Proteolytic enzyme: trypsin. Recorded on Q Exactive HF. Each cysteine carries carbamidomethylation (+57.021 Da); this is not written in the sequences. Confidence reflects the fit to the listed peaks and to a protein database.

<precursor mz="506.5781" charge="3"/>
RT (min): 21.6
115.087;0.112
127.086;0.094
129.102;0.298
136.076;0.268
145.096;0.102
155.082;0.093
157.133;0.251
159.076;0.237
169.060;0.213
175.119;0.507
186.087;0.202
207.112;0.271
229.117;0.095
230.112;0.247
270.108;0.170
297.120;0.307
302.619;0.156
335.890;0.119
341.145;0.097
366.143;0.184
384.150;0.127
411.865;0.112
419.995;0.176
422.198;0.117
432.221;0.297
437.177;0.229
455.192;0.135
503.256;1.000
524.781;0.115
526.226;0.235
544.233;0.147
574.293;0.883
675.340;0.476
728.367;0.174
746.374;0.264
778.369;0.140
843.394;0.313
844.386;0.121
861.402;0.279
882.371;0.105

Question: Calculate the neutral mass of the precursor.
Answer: From (m/z − 1.00728) × 3 we get 1516.712 Da.

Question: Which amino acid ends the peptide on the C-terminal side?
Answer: Arginine (R)

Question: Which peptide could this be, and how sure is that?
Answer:
1. EGQSAAIDATAAQER	99%

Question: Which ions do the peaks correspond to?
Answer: 159.076 a2, 169.060 b2-18, 175.119 y1, 186.087 internal-GQ, 229.117 internal-ID, 230.112 internal-SAA, 297.120 b3-18, 384.150 b4-18, 422.198 y8-18^2+, 432.221 y3, 455.192 b5-18, 503.256 y4, 526.226 b6-18, 544.233 b6, 574.293 y5, 675.340 y6, 728.367 y7-18, 746.374 y7, 843.394 b9, 844.386 y8-17, 861.402 y8

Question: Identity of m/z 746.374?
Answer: The m/z 746.374 peak is y7, meaning the last 7 residues (ATAAQER), charge 1+.